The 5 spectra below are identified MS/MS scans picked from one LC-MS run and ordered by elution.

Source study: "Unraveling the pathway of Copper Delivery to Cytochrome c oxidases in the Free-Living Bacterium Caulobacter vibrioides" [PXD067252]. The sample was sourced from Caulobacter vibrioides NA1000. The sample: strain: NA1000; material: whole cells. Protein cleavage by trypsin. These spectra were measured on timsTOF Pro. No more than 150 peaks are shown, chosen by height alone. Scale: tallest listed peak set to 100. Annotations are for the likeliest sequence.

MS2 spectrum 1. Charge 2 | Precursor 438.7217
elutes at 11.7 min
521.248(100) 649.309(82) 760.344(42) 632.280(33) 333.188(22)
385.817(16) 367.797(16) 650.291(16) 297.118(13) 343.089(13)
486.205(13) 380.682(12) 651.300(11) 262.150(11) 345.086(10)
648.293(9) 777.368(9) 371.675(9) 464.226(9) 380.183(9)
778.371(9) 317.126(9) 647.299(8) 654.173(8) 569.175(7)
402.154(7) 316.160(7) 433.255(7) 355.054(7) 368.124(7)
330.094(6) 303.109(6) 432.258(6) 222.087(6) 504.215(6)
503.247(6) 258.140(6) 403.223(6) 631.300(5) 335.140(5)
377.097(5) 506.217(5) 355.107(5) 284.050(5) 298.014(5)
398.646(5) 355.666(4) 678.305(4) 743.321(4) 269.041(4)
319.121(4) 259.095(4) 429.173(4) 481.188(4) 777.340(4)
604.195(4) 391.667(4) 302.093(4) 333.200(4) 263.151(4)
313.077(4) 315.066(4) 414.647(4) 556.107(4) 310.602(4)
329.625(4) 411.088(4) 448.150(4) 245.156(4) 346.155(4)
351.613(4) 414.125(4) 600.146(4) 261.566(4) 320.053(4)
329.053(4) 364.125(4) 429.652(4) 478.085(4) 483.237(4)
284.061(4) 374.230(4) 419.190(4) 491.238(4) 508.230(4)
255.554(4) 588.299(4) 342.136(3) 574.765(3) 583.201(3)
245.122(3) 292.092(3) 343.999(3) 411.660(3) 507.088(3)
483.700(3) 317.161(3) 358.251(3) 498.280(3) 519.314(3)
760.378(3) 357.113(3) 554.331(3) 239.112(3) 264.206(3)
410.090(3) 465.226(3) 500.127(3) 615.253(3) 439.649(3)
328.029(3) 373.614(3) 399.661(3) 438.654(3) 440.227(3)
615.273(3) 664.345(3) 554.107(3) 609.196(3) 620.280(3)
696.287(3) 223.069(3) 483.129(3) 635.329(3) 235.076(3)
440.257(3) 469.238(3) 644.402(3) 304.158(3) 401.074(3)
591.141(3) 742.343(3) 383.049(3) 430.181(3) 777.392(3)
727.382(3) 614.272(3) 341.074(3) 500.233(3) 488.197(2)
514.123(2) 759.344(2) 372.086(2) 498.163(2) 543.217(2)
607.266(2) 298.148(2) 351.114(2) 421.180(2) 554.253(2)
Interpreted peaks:
262.150	y2
333.188	y3
464.226	y4
521.248	y5
649.309	y6
777.368	y7
245.122	y2-NH3
316.160	y3-NH3
631.300	y6-H2O
632.280	y6-NH3
760.344	y7-NH3
380.183	y7-H2O++
317.126	internal-QGM
263.151	y2 isotope
317.161	y3-NH3 isotope
465.226	y4 isotope
778.371	y7 isotope
Matches:
1. VQQGMASR [99%]
Modifications: none

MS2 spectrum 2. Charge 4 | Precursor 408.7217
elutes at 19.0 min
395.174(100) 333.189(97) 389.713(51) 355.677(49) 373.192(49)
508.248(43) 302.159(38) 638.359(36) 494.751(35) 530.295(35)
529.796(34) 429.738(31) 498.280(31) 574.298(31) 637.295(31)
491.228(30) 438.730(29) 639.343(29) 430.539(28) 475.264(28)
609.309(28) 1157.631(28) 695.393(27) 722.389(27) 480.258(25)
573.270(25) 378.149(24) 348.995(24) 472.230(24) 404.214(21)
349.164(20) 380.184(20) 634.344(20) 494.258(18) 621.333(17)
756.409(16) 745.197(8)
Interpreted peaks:
333.189	y3
475.264	y5
508.248	b4
621.333	b5
722.389	b6
494.258	b8++
1157.631	b10
756.409	y8-NH3
491.228	b4-NH3
480.258	a4
404.214	p-H2O++++
Matches:
1. LEHQLTHQVAAASAR [90%]
Modifications: none

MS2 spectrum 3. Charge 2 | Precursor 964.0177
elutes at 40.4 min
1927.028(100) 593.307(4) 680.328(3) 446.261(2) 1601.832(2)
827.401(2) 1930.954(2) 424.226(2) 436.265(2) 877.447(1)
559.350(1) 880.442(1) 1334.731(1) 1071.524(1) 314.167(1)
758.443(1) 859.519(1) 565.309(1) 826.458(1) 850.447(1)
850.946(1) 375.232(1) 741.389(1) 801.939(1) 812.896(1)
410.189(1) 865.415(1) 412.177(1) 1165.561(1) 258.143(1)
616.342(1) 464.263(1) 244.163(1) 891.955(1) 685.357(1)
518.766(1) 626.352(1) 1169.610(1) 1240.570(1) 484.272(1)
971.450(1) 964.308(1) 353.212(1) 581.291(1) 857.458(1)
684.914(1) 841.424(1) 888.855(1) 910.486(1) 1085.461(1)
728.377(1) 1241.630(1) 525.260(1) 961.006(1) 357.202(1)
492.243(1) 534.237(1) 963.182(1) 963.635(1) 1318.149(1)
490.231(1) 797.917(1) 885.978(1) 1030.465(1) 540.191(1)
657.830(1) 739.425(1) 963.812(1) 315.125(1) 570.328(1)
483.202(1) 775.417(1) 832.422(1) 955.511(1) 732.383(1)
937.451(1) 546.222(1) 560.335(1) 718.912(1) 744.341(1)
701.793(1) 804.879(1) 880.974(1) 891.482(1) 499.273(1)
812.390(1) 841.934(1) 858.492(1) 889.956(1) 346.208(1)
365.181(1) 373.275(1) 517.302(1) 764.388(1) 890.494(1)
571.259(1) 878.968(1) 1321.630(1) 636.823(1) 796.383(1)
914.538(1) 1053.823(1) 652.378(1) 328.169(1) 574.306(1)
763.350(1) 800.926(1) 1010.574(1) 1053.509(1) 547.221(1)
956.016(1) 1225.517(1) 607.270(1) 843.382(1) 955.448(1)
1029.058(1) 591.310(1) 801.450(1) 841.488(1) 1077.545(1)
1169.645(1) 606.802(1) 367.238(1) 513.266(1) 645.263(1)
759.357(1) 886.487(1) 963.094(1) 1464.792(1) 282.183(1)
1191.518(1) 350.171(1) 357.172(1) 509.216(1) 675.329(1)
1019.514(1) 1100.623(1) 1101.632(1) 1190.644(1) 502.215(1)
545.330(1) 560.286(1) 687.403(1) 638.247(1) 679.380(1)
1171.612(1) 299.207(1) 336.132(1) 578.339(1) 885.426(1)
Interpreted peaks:
446.261	y4
559.350	y5
687.403	y6
758.443	y7
1100.623	y11
1334.731	y13
732.383	y14++
800.926	y15++
850.447	y16++
885.978	y17++
464.263	b5
593.307	b6
680.328	b7
827.401	b8
971.450	b10
1169.610	b12
741.389	b15++
841.424	b17++
877.447	y17-NH3++
832.422	b17-H2O++
436.265	a5
565.309	a6
955.511	p-NH3++
1927.028	p
850.946	y16++ isotope
886.487	y17++ isotope
956.016	p-NH3++ isotope
1101.632	y11 isotope
Matches:
1. GVAVHESFGSVVAQIAEVK [90%]
Modifications: none

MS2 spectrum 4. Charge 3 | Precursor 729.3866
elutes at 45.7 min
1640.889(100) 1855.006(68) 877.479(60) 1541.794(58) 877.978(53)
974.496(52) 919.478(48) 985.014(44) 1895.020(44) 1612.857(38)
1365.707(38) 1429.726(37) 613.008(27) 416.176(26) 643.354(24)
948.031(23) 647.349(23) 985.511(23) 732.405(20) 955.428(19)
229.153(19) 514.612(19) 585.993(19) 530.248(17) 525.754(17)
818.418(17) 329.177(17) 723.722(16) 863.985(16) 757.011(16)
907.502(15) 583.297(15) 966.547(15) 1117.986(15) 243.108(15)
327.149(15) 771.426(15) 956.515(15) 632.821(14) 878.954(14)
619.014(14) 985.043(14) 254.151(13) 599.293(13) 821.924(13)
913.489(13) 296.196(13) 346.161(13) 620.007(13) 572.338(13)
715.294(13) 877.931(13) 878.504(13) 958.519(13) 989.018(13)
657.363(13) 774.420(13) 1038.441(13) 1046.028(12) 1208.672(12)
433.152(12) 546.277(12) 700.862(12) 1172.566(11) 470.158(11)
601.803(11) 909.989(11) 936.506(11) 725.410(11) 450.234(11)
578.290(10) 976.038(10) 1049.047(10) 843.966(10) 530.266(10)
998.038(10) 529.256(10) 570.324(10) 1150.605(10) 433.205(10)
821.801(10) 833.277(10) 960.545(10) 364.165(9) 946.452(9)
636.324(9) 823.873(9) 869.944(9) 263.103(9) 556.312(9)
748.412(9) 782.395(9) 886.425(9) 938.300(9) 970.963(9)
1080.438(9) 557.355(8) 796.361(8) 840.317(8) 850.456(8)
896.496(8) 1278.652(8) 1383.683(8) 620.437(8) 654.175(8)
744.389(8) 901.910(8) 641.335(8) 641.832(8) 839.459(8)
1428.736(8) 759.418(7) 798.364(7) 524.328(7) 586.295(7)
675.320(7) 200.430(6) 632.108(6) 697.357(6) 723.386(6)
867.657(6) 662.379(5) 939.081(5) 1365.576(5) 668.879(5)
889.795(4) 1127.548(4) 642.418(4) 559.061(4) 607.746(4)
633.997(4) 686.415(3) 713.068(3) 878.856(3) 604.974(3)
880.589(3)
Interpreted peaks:
433.205	y5
647.349	b5
744.389	b6
958.519	b8
641.335	b11++
1428.736	b12
1541.794	b13
1640.889	b14
877.479	b15++
1855.006	b16
956.515	b17++
985.014	b18++
1049.047	b19++
416.176	y5-NH3
529.256	y6-NH3
632.821	b11-NH3++
919.478	b16-NH3++
1895.020	b17-NH3
976.038	b18-H2O++
723.386	p-H2O+++
723.722	p-NH3+++
243.108	internal-GGQ
641.832	b11++ isotope
877.978	b15++ isotope
985.511	b18++ isotope
Matches:
1. FELKEPTLHDAFIVLTGGQA [90%]
Modifications: none

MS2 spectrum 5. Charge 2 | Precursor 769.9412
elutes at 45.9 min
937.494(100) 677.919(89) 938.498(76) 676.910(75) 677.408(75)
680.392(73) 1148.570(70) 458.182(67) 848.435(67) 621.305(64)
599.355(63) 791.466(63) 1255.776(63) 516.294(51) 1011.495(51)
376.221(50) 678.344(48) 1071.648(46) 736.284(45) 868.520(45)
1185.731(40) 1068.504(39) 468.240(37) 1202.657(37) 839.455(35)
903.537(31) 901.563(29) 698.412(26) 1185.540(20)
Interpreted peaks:
376.221	y4
1071.648	y11
1255.776	y13
676.910	y14++
468.240	b5
937.494	b10
848.435	b9-H2O
677.408	y14++ isotope
938.498	b10 isotope
Matches:
1. DAPALAVLDAILTAGK [90%]
Modifications: none